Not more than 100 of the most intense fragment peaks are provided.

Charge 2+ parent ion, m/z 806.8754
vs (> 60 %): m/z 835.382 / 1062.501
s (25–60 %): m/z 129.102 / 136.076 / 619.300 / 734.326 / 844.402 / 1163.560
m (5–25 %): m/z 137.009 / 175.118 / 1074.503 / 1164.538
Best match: YSAQTNITDESLDR
Probability correct: 90%
Mods: none; Chemical formula: C66H105N19O28; Bond coverage: 6 of 13
Fragment matches:
m/z 136.076: Imm-Y
m/z 175.118: y1+
m/z 619.300: y5+
m/z 734.326: y6+
m/z 835.382: y7+
m/z 1062.501: y9+
m/z 1163.560: y10+

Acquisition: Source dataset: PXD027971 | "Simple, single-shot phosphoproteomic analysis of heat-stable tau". The study's record names Macaca mulatta and Rattus norvegicus. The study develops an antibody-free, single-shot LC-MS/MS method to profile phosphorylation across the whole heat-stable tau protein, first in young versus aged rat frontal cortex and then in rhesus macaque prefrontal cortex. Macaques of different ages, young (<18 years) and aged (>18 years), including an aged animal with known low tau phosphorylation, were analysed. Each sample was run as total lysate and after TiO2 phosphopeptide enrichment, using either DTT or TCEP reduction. Sample details: material: dorsolateral prefrontal cortex; time: 7 years of age; age group: young; extract: heat-stable fraction, total lysate (unenriched). Peptides were produced with trypsin as the protease. Source instrument: Q Exactive.